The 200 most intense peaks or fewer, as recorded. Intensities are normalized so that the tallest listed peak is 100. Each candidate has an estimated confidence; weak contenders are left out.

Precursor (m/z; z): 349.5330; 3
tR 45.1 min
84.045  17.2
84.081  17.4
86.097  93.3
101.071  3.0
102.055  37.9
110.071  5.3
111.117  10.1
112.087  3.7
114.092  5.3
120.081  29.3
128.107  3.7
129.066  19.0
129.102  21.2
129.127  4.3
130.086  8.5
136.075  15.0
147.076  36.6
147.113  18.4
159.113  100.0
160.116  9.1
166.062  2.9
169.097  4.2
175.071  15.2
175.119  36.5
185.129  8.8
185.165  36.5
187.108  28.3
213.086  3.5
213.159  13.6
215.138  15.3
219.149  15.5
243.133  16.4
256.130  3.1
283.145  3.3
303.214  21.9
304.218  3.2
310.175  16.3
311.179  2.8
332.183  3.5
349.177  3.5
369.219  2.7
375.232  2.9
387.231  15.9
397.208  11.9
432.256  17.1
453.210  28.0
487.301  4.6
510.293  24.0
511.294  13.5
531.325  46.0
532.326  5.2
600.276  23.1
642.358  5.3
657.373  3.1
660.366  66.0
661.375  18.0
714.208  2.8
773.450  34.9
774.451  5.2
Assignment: SSVLEVEKR (prob. 0.99)
Chemical formula: C44H79N13O16; Precursor error: +0.4 ppm; Intensity explained: 69%; Bonds covered: 7 of 8; Organism: Mus musculus; Order taken from the database: none
Peak annotations: 84.045 -> immonium E-H2O, 84.081 -> immonium K-NH3, 86.097 -> immonium L/I, 102.055 -> immonium E, 112.087 -> immonium R-NH3, 147.076 -> a2, 159.113 -> SV-CO internal, 160.116 -> SV-CO internal isotope, 169.097 -> SV-H2O internal, 175.071 -> b2, 175.119 -> y1, 185.165 -> VL-CO internal, 187.108 -> SV internal, 213.159 -> VL internal, 215.138 -> LE-CO internal, 243.133 -> LE internal, 256.130 -> b3-H2O, 303.214 -> y2, 304.218 -> y2 isotope, 387.231 -> y6++, 432.256 -> y3, 531.325 -> y4, 532.326 -> y4 isotope, 642.358 -> y5-H2O, 660.366 -> y5, 661.375 -> y5 isotope, 773.450 -> y6, 774.451 -> y6 isotope

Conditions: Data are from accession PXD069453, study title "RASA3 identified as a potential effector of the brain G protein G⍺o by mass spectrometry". The sample was obtained from Mus musculus. Sample details: material: whole brain lysate immunoprecipitate; treatment: anti-Gαo IP, GTPγS; dose: 100 µM nucleotide; extract: gel plug in-gel tryptic digest. Protease used: trypsin. Note that the instrument was Q Exactive Plus.